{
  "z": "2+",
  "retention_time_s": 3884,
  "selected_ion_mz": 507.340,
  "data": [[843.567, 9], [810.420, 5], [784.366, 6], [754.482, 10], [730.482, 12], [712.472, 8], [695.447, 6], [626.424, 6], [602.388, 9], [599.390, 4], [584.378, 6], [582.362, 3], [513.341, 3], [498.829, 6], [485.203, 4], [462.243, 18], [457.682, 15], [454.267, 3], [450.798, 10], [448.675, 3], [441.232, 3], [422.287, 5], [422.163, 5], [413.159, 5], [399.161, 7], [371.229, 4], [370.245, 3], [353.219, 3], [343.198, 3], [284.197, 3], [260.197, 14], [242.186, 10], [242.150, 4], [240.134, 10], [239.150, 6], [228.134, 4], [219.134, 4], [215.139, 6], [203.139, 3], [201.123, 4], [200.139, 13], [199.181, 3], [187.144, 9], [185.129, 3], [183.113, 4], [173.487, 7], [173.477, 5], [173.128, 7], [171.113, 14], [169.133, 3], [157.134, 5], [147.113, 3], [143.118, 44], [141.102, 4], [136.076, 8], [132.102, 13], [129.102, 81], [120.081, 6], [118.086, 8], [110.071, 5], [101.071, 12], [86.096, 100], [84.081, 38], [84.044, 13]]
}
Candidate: GLLKTLQKL, probability 99%
PTMs: none
Formula: C47H88N12O12
Calculated mass: 1012.6645 Da
Protein match: Chloride intracellular channel protein 4 (CLIC4, Q9Y696)
Residues: 143-151
Taxon: Homo sapiens
Marked peaks:
| m/z | ion |
|---|---|
| 84.04 | imm Q-NH3 |
| 84.08 | imm K-NH3 |
| 86.10 | imm L/I |
| 101.07 | imm Q |
| 132.10 | y1 |
| 143.12 | a2 |
| 171.11 | b2 |
| 187.14 | internal-TL-CO |
| 215.14 | internal-TL |
| 242.15 | internal-LQ |
| 242.19 | y2-H2O |
| 260.20 | y2 |
| 284.20 | b3 |
| 343.20 | internal-TLQ |
| 370.25 | y3-H2O |
| 371.23 | y3-NH3 |
| 422.29 | y7^2 |
| 498.83 | parent-NH3^2 |
| 513.34 | b5 |
| 584.38 | y5-H2O |
| 602.39 | y5 |
| 626.42 | b6 |
| 712.47 | y6-H2O |
| 730.48 | y6 |
| 754.48 | b7 |
| 843.57 | y7 |

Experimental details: The sample derives from Homo sapiens. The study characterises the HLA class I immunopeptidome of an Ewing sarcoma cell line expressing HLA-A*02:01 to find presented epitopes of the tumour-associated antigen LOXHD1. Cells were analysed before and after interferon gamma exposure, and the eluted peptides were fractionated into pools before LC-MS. The sample: run type: fraction series; strain: SK-N-MC expressing HLA-A*02:01; material: cells; health: Ewing sarcoma; treatment: interferon gamma; dose: 100 IU/mL; time: 24 h; extract: HLA class I peptides (bb7.2 immunoprecipitation); fraction: 7. The peptides went into the measurement without being digested by a protease. The instrument in this experiment was Orbitrap Fusion; ions were fragmented by HCD.